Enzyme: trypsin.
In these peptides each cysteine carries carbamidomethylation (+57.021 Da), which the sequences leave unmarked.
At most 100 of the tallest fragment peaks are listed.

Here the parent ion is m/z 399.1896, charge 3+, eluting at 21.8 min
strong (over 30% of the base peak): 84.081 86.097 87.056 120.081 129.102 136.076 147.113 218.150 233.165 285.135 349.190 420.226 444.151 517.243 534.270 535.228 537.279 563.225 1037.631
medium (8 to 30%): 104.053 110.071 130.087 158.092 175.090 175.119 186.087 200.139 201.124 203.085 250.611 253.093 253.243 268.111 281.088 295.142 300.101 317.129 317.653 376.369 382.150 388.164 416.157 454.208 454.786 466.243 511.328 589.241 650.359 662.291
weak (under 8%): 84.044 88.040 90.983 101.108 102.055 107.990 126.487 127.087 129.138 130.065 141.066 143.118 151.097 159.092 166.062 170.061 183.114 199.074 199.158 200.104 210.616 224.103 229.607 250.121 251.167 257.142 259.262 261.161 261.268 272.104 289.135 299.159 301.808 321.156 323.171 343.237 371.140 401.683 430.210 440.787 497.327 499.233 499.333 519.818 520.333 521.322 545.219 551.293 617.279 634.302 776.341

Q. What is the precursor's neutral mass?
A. 1194.547 Da, i.e. (m/z − 1.00728) × 3.

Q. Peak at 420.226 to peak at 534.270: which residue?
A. That is a gap of 114.044, so it matches asparagine (N) (residue mass 114.043).

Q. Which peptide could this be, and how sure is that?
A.
* FHDYVNAMAK (prob. 99%)

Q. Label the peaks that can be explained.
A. 84.081 [Imm-K-NH3] | 87.056 [Imm-N] | 88.040 [Imm-D] | 101.108 [Imm-K] | 104.053 [Imm-M] | 110.071 [Imm-H] | 120.081 [Imm-F] | 129.102 [y1-H2O] | 130.087 [y1-NH3] | 136.076 [Imm-Y] | 147.113 [y1] | 158.092 [internal-NA-CO] | 175.090 [internal-AM-CO] | 186.087 [internal-NA] | 200.139 [y2-H2O] | 201.124 [y2-NH3] | 203.085 [internal-AM] | 210.616 [y4(2+)] | 218.150 [y2] | 253.093 [internal-HD] | 257.142 [a2] | 285.135 [b2] | 317.129 [internal-NAM] | 349.190 [y3] | 382.150 [b3-H2O] | 388.164 [internal-NAMA] | 416.157 [internal-HDY] | 420.226 [y4] | 517.243 [y5-NH3] | 534.270 [y5] | 535.228 [a4] | 545.219 [b4-H2O] | 563.225 [b4] | 634.302 [a5] | 662.291 [b5] | 776.341 [b6]

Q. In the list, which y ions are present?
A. y1, y2, y3, y4 and y5.